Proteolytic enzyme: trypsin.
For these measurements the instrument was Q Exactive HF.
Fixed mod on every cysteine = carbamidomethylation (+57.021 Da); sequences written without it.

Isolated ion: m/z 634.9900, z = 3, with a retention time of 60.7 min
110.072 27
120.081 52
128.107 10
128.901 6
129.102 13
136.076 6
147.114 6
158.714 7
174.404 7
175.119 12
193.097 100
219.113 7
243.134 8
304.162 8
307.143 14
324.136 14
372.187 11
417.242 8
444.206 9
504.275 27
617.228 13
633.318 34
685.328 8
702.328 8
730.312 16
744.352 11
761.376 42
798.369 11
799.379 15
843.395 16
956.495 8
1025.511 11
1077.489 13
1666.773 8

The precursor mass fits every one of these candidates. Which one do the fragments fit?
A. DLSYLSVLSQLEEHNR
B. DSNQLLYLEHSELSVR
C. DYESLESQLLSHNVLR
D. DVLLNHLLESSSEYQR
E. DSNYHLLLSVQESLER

Result: E, DSNYHLLLSVQESLER. b and y ion matches: 1 for A, 2 for B, 1 for C, 1 for D and 9 for E.

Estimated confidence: 99%
Assignments: 110.072 = H immonium, 136.076 = Y immonium, 175.119 = y1, 243.134 = int(LE), 304.162 = y2, 372.187 = y6-H2O^2+, 417.242 = y3, 444.206 = int(SVQE), 504.275 = y4, 617.228 = b5, 633.318 = y5, 730.312 = b6, 744.352 = y6-NH3, 761.376 = y6, 843.395 = b7